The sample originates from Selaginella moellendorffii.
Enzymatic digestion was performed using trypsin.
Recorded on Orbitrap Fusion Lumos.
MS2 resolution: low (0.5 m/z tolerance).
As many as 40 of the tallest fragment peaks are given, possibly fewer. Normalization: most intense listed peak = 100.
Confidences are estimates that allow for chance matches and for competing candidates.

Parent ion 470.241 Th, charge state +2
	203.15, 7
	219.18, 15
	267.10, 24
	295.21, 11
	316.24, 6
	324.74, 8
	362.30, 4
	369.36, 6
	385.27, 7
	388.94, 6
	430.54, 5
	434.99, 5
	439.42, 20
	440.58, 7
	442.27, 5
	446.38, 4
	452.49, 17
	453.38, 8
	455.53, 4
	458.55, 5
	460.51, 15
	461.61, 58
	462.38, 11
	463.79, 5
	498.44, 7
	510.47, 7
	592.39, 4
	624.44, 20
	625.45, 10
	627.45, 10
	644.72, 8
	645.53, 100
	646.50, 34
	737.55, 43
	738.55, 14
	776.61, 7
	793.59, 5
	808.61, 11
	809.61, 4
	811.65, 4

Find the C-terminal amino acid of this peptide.
Arginine, symbol R.

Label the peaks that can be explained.
439.42 y3 +YTR | 510.47 y4 +A | 624.44 y5 +N | 737.55 y6 +L | 369.36 y6++ | 808.61 y7 +A | 203.15 b2 +MA | 316.24 b3 +L | 461.61 prec-H2O++ | 440.58 y3 13C | 625.45 y5 13C | 738.55 y6 13C | 809.61 y7 13C

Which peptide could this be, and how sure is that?
MALNAYTR
Certainty: 99%

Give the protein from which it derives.
Uncharacterized protein (SELMODRAFT_271526, D8SFD9), residues 208 to 215; the same sequence is also encoded elsewhere (other genes: 1).

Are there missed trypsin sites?
The peptide contains none.

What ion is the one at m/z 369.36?
What appears at m/z 369.36 is y6++, namely the last 6 residues (LNAYTR), charge 2+.